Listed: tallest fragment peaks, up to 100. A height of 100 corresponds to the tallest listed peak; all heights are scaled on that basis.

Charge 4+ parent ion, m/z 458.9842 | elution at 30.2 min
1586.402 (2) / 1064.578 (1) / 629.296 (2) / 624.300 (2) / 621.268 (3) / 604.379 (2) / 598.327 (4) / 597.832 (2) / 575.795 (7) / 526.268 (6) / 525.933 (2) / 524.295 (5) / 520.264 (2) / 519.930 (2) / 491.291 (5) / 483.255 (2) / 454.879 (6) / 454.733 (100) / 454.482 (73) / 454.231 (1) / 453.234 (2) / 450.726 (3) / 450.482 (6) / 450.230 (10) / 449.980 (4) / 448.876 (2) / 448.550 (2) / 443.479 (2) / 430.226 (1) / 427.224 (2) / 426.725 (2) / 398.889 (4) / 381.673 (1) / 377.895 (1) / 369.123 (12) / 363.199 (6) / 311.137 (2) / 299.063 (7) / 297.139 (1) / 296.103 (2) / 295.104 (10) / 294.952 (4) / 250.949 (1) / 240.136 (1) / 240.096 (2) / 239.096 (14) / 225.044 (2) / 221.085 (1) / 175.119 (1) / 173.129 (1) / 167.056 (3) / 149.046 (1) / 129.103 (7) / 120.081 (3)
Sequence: EKEDHFESVQLKTSR, 99%
Mods: none
Monoisotopic mass: 1831.9064 Da
Intensity explained: 60%
Protein match: Endosome/lysosome-associated apoptosis and autophagy regulator family member 2 (ELAPOR2, A8MWY0)
Organism: Homo sapiens
Peak annotations:
F immonium 120.081
y1 175.119
b2-H2O 240.136
b5-H2O++ 311.137
y3 363.199
y10+++ 398.889
y14++++ 426.725
prec-H2O++++ 454.482
prec-NH3++++ 454.733
y4 491.291
y9++ 524.295
y13+++ 525.933
y10++ 597.832
y5 604.379
b5-H2O 621.268

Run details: Derived from Homo sapiens. The proteins underwent trypsin digestion. The fragmentation method was HCD.